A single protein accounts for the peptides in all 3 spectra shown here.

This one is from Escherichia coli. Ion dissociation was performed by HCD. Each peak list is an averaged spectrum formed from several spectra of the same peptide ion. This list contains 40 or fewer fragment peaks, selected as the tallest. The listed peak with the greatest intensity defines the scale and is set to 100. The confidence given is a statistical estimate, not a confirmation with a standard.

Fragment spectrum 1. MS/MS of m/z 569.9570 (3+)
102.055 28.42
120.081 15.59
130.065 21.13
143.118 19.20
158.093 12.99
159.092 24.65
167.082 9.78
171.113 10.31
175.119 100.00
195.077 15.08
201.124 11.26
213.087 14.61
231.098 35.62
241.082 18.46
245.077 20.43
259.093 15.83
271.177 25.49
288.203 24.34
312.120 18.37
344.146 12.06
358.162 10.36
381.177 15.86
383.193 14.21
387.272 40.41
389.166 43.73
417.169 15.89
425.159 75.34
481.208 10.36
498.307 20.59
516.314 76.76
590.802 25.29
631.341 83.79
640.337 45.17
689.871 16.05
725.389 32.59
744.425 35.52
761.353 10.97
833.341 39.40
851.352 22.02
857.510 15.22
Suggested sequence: EEAVVWDILDEVIR and a sodium ion in place of a proton (+21.982 Da), position not fixed by the fragments (0.99)
Fragment assignments:
a1	102.055
AV-CO internal	143.118
y1-NH3	158.093
Imm-W	159.092
AV internal	171.113
y1	175.119
a2	231.098
b2-H2O	241.082
DE internal	245.077
b2	259.093
y2-NH3	271.177
y2	288.203
b3-H2O	312.120
DEV internal	344.146
LDE internal	358.162
y3	387.272
y4-H2O	498.307
y4	516.314
y9++	590.802
y5	631.341
y10++	640.337
y11++	689.871
y12++	725.389
y6	744.425
b7-H2O	833.341
b7	851.352
y7	857.510

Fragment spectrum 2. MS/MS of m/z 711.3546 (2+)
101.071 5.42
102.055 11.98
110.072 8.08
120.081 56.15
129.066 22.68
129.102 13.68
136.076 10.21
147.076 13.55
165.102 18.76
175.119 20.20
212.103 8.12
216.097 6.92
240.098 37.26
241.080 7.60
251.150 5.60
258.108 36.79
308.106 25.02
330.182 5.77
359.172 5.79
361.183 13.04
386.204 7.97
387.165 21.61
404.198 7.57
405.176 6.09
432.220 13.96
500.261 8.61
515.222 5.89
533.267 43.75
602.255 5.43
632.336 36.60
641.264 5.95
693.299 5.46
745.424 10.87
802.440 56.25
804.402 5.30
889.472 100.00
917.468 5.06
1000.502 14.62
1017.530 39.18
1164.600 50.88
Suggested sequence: EQFQSGLVTAGER (0.99)
Fragment assignments:
Imm-Q	101.071
a1	102.055
Imm-F	120.081
AG internal	129.066
y1	175.119
QS internal	216.097
b2-H2O	240.098
b2-NH3	241.080
b2	258.108
y3	361.183
QSGL internal	386.204
b3-H2O	387.165
QFQ internal	404.198
b3	405.176
y4	432.220
y10-H2O++	500.261
b4-H2O	515.222
y5	533.267
b5-H2O	602.255
y6	632.336
y7	745.424
y8	802.440
y10-NH3	1000.502
y10	1017.530
y11	1164.600

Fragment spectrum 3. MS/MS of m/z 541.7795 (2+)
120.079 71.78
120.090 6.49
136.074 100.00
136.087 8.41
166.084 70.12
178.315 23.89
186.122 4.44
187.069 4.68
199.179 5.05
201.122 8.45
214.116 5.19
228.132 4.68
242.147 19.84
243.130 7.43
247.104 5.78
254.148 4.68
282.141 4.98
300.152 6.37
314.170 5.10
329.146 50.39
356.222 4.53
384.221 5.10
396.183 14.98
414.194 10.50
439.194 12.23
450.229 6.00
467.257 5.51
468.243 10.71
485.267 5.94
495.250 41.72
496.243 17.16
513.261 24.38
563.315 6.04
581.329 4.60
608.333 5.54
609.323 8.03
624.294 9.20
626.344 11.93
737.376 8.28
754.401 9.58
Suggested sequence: EGLNVLQYF (0.99)
Fragment assignments:
Imm-F	120.079
Imm-Y	136.074
y1	166.084
NV-CO internal	186.122
b2	187.069
NV internal	214.116
LN internal	228.132
LQ internal	242.147
b3-H2O	282.141
b3	300.152
y2	329.146
GLNV internal	384.221
b4-H2O	396.183
b4	414.194
y3-H2O	439.194
a5	485.267
b5-H2O	495.250
b5	513.261
b6-H2O	608.333
b6-NH3	609.323
b6	626.344
b7-NH3	737.376
b7	754.401

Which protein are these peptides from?
DNA-directed RNA polymerase subunit beta' (rpoC, P0A8T7).

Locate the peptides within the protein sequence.
EEAVVWDILDEVIR (404-417), EQFQSGLVTAGER (666-678), EGLNVLQYF (765-773).

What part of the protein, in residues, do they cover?
36/1407 residues (3%).